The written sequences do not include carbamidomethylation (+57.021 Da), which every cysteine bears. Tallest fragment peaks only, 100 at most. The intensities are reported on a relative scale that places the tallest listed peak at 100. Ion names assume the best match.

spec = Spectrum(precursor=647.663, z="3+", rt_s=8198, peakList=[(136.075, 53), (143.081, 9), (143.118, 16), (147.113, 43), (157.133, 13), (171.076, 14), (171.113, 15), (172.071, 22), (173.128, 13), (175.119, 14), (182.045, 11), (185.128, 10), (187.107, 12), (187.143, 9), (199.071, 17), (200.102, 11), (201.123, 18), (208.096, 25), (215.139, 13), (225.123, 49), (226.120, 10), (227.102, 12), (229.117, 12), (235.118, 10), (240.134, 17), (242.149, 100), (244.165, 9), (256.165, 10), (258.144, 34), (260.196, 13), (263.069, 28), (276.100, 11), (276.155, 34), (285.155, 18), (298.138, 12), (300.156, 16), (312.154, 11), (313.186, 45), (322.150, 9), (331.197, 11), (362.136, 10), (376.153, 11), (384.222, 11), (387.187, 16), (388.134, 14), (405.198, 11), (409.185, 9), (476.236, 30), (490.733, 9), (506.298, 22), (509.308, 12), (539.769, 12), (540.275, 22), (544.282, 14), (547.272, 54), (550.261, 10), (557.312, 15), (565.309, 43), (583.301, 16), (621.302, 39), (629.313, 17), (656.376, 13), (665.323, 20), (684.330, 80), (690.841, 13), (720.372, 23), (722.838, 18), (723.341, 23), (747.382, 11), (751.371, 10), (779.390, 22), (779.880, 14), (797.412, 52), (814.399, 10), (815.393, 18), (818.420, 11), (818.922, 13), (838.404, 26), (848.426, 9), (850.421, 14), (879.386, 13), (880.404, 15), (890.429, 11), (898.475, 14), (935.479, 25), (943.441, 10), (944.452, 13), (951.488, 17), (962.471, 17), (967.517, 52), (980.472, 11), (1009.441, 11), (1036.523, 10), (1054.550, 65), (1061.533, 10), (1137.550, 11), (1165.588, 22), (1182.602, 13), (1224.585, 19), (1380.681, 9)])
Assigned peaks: 147.113 (y1 +K), 276.155 (y2 +E), 405.198 (y3 +E), 476.236 (y4 +A), 547.272 (y5 +A), 684.330 (y6 +H), 797.412 (y7 +I), 967.517 (y9 +GI), 1054.550 (y10 +S), 1182.602 (y11 +Q), 665.323 (y12^2 +M(+15.99)), 722.838 (y13^2 +D), 779.390 (y14^2 +L), 850.421 (y16^2 +AA), 242.149 (b2 +LQ), 313.186 (b3 +A), 384.222 (b4 +A), 258.144 (y2-18), 387.187 (y3-18), 1165.588 (y11-17), 583.301 (y11-17^2), 1380.681 (y13-64), 690.841 (y13-64^2), 747.382 (y14-64^2), 818.420 (y16-64^2), 225.123 (b2-17), 143.081 (internal AA), 143.118 (internal GI-28), 157.133 (internal AL-28), 171.113 (internal GI), 185.128 (internal AL), 200.102 (internal QA), 201.123 (internal LD-28), 229.117 (internal LD), 256.165 (internal AAL), 263.069 (internal DM(+15.99)), 276.100 (internal M(+15.99)Q), 300.156 (internal ALD), 376.153 (internal LDM(+15.99)), 409.185 (internal HAAE), 723.341 (y13^2+i), 818.922 (y16-64^2+i)
Top hit: LQAALDM(+15.99)QSGIIHAAEEK 0.99
Chemical formula: C82H137N23O29S | Monoisotopic mass: 1939.9673 Da | Share of listed intensity explained: 54% | Bonds covered: 15 of 17 | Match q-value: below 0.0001 | Observed mass: 1939.967 Da | Stretches of unproven order: L1-Q2, G10-I11

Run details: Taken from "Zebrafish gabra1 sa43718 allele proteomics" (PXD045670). Organism(s): Danio rerio. The sample: material: whole brain homogenate. The protease here was trypsin. Which instrument? Q Exactive.